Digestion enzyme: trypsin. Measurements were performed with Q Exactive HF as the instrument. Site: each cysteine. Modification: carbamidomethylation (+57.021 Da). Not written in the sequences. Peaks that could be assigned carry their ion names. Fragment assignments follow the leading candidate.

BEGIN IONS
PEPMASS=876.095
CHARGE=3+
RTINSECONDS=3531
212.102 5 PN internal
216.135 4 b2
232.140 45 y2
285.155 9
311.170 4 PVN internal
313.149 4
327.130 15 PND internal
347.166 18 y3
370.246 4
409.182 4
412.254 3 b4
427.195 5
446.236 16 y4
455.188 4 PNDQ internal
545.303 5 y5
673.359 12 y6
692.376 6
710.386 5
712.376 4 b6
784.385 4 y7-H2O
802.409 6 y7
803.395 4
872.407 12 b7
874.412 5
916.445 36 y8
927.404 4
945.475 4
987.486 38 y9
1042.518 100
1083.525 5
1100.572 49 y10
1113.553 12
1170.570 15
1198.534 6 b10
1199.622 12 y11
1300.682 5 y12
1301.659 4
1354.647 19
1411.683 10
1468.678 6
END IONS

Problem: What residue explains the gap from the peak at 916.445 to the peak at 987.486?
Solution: The residue matching the gap of 71.041 is alanine (A), residue mass 71.037.

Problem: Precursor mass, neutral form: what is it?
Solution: The calculation (m/z − 1.00728) × 3 returns 2625.263 Da.

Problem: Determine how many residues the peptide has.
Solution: 23 amino acid residues.

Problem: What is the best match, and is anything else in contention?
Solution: KSPVNWCPNDQTVLANEQVVDGR, probability 0.99
Another precursor seems to contribute: LGIGGPSGAPAAADELAER, 2+, precursor 876.45. Ions: b9 710.39, y10 1042.52, y11 1113.55, y12 1170.57, y15 1411.68